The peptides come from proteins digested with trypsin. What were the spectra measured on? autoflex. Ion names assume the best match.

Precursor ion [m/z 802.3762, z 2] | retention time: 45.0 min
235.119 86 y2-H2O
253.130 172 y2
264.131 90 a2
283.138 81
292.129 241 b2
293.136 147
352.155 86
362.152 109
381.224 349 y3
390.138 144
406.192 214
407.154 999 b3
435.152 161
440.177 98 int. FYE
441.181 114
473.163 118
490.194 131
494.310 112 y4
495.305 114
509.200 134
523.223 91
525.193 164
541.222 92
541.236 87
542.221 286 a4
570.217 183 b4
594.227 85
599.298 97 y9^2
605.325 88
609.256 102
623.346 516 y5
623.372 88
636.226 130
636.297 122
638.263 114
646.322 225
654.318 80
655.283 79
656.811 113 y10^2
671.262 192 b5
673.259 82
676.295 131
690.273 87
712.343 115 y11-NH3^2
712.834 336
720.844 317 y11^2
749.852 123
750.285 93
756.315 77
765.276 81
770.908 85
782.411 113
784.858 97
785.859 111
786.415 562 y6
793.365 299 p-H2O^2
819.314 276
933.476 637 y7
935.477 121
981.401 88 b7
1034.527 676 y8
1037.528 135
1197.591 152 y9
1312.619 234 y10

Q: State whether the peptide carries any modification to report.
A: Negative.

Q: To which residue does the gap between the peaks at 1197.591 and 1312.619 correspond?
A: The spacing comes out at 115.028. That corresponds to aspartate (D), residue mass 115.027.

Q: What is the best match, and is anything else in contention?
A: YQDYTFYELKPH
Confidence: confident

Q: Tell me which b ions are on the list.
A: b2, b3, b4, b5 and b7.

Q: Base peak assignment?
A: mz=407.154; ion=b3; description=the first 3 residues (YQD), charge 1+

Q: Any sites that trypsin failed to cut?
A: No site was missed.

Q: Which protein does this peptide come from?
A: Unconventional myosin-Ia (MYO1A, Q9UBC5), residues 65 to 76.